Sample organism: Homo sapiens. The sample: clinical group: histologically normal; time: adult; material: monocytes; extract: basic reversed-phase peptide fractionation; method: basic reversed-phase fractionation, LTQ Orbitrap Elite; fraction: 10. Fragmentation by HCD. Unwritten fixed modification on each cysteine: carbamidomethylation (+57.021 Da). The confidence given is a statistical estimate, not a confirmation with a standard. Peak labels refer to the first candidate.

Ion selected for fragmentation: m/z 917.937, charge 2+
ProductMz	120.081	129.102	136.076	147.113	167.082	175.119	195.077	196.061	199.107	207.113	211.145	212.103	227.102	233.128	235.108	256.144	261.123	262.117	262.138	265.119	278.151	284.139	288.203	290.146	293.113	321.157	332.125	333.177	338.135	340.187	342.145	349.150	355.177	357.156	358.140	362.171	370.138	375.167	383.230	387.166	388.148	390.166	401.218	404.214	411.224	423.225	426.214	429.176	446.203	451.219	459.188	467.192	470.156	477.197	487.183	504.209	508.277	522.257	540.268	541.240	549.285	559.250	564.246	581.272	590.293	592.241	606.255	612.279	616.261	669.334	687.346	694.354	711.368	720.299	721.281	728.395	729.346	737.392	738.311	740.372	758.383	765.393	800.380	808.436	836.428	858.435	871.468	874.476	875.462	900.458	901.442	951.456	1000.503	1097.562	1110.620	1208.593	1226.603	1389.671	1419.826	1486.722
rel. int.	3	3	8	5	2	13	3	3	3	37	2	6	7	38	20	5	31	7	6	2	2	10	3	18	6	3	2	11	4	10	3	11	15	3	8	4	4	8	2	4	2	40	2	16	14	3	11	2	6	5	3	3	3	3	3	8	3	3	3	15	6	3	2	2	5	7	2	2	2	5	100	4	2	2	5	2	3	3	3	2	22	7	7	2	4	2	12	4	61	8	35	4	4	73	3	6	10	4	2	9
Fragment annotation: y1 +K 147.113; y2 +D 262.138; y3 +A 333.177; y4 +A 404.214; y5 +W 590.293; y6 +P 687.346; y7 +A 758.383; y8 +L 871.468; y9 +E 1000.503; y10 +P 1097.562; y10(2+) 549.285; y11 +E 1226.603; y12 +Y 1389.671; y13 +P 1486.722; b2 +SF 235.108; b3 +N 349.150; b4 +P 446.203; b6 +YE 738.311; y1-H2O 129.102; y6-H2O 669.334; y7-H2O 740.372; y11-H2O 1208.593; b3-NH3 332.125; b4-NH3 429.176; b5-NH3 592.241; b6-H2O 720.299; b6-NH3 721.281; a2 207.113; a3 321.157; internal EP-CO 199.107; internal NP 212.103; internal EP 227.102; internal PY-CO 233.128; internal PW-CO 256.144; internal PY 261.123; internal FN 262.117; internal YE-CO 265.119; internal PW 284.139; internal YE 293.113; internal PEL 340.187; internal APW 355.177; internal NPY 375.167; internal PYE 390.166; internal PELA 411.224; internal APWA 426.214; internal NPYE 504.209; internal PELAP 508.277; internal PWAAD 541.240; internal PYEPE 616.261; internal PELAPW 694.354; internal PYEPEL 729.346; Imm-F 120.081; Imm-Y 136.076
Candidate peptides:
1. SFNPYEPELAPWAADK (almost certain)
Molecular formula: C86H119N19O26; Explained intensity: 71%; Bonds covered: 14 of 15; Protein: Tyrosine-protein kinase SYK (SYK, P43405); Species: Homo sapiens; Neutral mass: 1833.859 Da